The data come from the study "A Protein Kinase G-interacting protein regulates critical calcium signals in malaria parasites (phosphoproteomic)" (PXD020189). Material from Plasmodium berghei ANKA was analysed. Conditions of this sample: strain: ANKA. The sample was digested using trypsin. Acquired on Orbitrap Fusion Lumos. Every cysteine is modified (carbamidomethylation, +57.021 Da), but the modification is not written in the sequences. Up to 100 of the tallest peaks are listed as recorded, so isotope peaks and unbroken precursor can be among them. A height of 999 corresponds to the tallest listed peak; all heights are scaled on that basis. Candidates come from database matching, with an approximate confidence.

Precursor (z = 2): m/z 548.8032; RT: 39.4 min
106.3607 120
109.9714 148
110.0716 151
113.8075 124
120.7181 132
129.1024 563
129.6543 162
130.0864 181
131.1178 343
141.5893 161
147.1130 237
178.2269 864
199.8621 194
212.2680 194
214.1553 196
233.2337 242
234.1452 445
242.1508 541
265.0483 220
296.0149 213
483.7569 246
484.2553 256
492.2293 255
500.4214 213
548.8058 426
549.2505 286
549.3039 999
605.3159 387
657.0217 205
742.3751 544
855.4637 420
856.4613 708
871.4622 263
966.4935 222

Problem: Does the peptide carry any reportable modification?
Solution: None to report.

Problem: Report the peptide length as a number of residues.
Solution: Peptide length = 9 residues.

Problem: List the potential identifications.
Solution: LQLHIEESK - very strong

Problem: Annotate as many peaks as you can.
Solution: y1-18 at 129.1024 | y6 at 742.3751 | b2 at 242.1508 | y2 at 234.1452 | p^2+ at 548.8058 | y7 at 855.4637 | y5 at 605.3159 | y4 at 492.2293 | y1 at 147.1130 | y8-17 at 966.4935 | a2 at 214.1553 | y1-17 at 130.0864 | imm H at 110.0716

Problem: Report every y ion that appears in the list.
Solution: y1, y2, y4, y5, y6 and y7.

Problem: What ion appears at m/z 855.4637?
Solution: The ion y7 gives the peak at m/z 855.4637; it corresponds to the last 7 residues (LHIEESK), charge 1+.

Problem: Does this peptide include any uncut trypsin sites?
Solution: Missed sites: 0.